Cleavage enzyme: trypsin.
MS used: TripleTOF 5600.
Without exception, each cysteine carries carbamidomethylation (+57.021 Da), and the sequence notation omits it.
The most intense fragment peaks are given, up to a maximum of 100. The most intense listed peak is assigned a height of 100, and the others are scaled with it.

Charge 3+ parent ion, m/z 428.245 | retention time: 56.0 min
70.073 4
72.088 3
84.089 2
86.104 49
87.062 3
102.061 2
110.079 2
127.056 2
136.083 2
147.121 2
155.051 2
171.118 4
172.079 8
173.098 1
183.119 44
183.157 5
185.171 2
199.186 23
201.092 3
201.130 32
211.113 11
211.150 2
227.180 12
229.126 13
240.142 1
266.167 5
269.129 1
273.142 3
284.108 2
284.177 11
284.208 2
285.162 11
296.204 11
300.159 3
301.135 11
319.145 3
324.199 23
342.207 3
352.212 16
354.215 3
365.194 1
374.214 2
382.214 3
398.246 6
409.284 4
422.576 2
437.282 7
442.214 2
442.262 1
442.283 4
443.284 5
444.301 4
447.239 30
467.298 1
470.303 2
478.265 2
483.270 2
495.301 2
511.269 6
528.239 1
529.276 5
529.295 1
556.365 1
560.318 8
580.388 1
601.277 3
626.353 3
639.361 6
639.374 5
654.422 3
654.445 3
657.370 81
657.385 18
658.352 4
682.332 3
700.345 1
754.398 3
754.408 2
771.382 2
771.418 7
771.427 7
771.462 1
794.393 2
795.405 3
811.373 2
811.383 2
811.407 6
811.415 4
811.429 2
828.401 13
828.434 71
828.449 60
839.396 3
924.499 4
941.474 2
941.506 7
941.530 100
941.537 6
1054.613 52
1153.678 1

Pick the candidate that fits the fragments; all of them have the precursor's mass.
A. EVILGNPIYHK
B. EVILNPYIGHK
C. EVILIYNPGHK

(A)
Matched fragment ions of the b and y series: 12 for A, 7 for B and 7 for C.

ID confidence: 99%
Fragment assignments: 201.130: a2, 211.113: b2-H2O, 227.180: internal IL, 229.126: b2, 266.167: y2-H2O, 269.129: internal GNP, 284.177: y2, 285.162: internal LGN, 301.135: internal YH, 324.199: b3-H2O, 342.207: b3, 352.212: y9 3+, 374.214: internal PIY, 382.214: internal LGNP, 398.246: internal ILGN, 422.576: parent-NH3 3+, 437.282: b4-H2O, 447.239: y3, 511.269: internal PIYH, 560.318: y4, 626.353: b6, 657.370: y5, 754.398: y6-NH3, 771.418: y6, 811.407: y7-NH3, 828.434: y7, 924.499: y8-NH3, 941.530: y8, 1054.613: y9, 1153.678: y10